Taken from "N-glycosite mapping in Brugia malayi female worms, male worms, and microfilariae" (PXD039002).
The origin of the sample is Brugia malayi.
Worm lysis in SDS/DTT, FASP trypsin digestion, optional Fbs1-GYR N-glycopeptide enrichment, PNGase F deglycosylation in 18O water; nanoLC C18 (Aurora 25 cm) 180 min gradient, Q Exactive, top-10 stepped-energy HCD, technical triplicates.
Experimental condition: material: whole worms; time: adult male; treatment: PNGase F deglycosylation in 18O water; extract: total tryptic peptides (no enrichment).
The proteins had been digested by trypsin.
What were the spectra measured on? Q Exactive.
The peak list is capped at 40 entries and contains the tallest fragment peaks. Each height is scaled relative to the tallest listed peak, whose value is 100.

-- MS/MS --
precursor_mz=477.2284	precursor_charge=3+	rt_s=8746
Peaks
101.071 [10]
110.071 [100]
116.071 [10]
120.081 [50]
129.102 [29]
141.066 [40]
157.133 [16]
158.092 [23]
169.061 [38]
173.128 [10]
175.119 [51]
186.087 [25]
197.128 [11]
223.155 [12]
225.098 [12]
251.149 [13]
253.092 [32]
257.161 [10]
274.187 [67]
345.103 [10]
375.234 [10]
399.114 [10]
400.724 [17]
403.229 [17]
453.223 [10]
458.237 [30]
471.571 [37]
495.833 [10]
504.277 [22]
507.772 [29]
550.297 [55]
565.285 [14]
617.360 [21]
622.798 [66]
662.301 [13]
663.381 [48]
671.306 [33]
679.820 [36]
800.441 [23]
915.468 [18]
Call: ANDDVDHLFEVR
Reliability: high, 99%
Elemental formula: C61H92N18O22
Calculated monoisotopic mass: 1428.6634 Da
Share of listed intensity explained: 77%
Bond coverage: 11 of 11
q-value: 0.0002
Source protein: Coatomer subunit epsilon (Bma-cope-1, A0A0H5SFL8)
Residues: 4-15
Species: Brugia malayi
Order not fixed by the main ion series: none
Peak assignments: 110.071 imm. H | 120.081 imm. F | 158.092 a2 | 169.061 b2-NH3 | 175.119 y1 | 186.087 b2 | 223.155 int(HL-CO) | 225.098 int(DH-CO) | 251.149 int(HL) | 253.092 int(DH) | 257.161 y2-NH3 | 274.187 y2 | 345.103 int(NDD) | 399.114 b4-NH3 | 400.724 y6++ | 403.229 y3 | 458.237 y7++ | 507.772 y8++ | 550.297 y4 | 565.285 y9++ | 622.798 y10++ | 663.381 y5 | 671.306 y11-NH3++ | 679.820 y11++ | 800.441 y6 | 915.468 y7